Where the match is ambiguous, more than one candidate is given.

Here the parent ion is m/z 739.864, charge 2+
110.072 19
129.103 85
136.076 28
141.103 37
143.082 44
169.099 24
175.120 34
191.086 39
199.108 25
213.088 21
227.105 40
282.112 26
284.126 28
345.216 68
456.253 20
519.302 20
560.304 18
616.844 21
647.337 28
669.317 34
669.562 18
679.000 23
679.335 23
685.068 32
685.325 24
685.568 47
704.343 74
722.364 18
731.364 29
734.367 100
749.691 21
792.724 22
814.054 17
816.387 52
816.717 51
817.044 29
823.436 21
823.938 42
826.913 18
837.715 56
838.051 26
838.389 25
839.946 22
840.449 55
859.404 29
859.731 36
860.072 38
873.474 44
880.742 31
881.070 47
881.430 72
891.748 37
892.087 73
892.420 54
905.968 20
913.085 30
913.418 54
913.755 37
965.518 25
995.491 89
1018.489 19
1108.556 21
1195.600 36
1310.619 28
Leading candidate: APDSLNFSSSGAPTK, near certain
PTMs: none; Monoisotopic mass: 1477.7049 Da; Explained intensity: 31%; Measured neutral mass: 1477.713 Da; Peptide ends: one end was not made by the enzyme
Fragment assignments:
129.103	y1-H2O
141.103	a2
169.099	b2
284.126	b3
345.216	y3
456.253	y5-NH3
560.304	y6
647.337	y7
704.343	y14^2+
734.367	y8
881.430	y9
995.491	y10
1108.556	y11
1195.600	y12
1310.619	y13

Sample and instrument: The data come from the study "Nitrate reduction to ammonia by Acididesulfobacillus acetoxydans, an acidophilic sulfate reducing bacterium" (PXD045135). The specimen is from Acididesulfobacillus acetoxydans. Sample details: strain: DSM 29876; material: cells; medium: anoxic basal medium with glycerol and yeast extract; time: mid-exponential phase; treatment: nitrate as electron acceptor (20 mM nitrate). enzyme=trypsin. Instrument used: Orbitrap Exploris 480. Fragmentation used: HCD.